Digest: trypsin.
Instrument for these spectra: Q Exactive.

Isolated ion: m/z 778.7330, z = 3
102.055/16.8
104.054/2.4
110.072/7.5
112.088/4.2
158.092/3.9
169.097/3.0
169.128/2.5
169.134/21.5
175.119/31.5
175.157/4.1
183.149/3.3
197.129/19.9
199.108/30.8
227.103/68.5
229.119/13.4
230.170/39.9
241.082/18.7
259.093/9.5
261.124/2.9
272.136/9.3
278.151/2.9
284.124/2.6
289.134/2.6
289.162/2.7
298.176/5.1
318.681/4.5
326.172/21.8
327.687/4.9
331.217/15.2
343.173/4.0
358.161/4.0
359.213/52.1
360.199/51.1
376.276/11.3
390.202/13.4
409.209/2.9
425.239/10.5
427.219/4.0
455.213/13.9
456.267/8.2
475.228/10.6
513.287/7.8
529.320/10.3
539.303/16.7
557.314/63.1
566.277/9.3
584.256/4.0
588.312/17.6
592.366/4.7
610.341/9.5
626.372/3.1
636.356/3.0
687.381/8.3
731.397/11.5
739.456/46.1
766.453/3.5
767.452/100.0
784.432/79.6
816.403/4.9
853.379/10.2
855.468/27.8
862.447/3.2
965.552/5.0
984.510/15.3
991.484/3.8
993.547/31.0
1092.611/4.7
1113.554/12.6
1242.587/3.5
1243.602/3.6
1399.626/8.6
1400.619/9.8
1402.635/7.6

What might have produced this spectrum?
1) (tmt)-EPTPLPEVEEEAPVIDANR | 0.99

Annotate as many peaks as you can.
102.06 imm(E), 112.09 imm(R-NH3), 158.09 y1-NH3, 169.10 int AP, 169.13 int PV-CO, 175.12 y1, 197.13 int PV, 199.11 int PT, 227.10 int PE, 229.12 int EV, 230.17 cleaved tag, 241.08 int EE-H2O, 259.09 int EE, 272.14 y2-NH3, 289.16 y2, 326.17 int PEV, 331.22 a1, 343.17 y3-NH3, 358.16 int EVE, 359.21 b1, 360.20 y3, 425.24 int PVID, 455.21 int PEVE, 456.27 b2, 475.23 y4, 529.32 a3, 539.30 b3-H2O, 557.31 b3, 584.26 int PEVEE, 588.31 y5, 636.36 b4-H2O, 687.38 y6, 739.46 a5, 767.45 b5, 784.43 y7, 855.47 y8, 965.55 a7, 984.51 y9, 993.55 b7, 1092.61 b8, 1113.55 y10, 1242.59 y11, 1243.60 y11 isotope

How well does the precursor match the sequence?
Computed m/z 778.7391, giving -7.8 ppm error.

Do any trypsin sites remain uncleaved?
Count: 0.